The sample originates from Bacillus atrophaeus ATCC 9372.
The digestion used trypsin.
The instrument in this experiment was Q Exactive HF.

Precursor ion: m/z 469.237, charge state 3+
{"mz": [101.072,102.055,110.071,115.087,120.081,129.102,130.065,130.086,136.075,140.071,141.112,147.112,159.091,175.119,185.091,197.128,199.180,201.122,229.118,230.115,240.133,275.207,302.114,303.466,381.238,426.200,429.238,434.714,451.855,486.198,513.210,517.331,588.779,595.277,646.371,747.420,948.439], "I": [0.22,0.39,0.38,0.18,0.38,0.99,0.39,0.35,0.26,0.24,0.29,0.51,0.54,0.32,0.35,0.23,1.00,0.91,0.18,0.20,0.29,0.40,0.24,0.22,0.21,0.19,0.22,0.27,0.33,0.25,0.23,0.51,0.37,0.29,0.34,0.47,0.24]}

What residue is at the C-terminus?
Lysine [K].

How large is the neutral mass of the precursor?
1404.689 Da, obtained as 3 × (m/z − 1.00728).

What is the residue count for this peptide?
A total of 11 residues.

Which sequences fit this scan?
QTDWQTEIEKK, 99%

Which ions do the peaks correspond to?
[(101.072, "a1"), (102.055, "immonium E"), (129.102, "y1-18"), (130.086, "y1-17"), (147.112, "y1"), (159.091, "immonium W"), (230.115, "b2"), (275.207, "y2"), (429.238, "y7-18(2+)"), (513.210, "b4-18"), (517.331, "y4"), (646.371, "y5"), (747.420, "y6")]

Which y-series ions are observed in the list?
y1, y2, y4, y5 and y6.

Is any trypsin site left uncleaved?
n = 1; after K10.